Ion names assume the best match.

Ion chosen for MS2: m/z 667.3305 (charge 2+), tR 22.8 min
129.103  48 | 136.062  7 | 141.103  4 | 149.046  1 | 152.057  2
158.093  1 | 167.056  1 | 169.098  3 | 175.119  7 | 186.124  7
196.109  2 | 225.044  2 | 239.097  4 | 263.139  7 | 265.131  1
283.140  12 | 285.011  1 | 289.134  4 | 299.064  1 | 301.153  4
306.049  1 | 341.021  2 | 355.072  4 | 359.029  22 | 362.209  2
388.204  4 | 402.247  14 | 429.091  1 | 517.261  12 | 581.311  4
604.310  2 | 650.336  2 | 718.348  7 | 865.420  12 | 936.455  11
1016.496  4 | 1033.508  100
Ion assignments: 175.119 -> y1 +R, 402.247 -> y4 +AGV, 604.310 -> y6 +SD, 718.348 -> y7 +N, 865.420 -> y8 +F, 936.455 -> y9 +A, 1033.508 -> y10 +P, 517.261 -> y10++, 581.311 -> y11++ +K, 301.153 -> b3 +DGK, 158.093 -> y1-NH3, 1016.496 -> y10-NH3, 283.140 -> b3-H2O, 141.103 -> internal PA-CO, 169.098 -> internal PA, 186.124 -> internal GK
Possible identities:
1) DGKPAFNSDAGVR | 99%
Formula: C56H88N18O20
Monoisotopic mass: 1332.6422 Da
Error: +3.2 ppm
Bonds covered: 8 of 12
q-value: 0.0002
From protein: Sugar ABC transporter, periplasmic sugar-binding protein (BruAb1_0230, Q57FE7)
Location: 226-238
Neutral mass: 1332.646 Da
Order not shown by the fragments: D1-G2, S8-D9, A10-V12

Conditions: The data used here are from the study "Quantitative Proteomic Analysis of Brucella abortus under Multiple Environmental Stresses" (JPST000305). Material from Brucella abortus was analysed. The sample: strain: 104-M; material: cells. Enzyme used for proteolysis: trypsin. Instrument for these spectra: Q Exactive.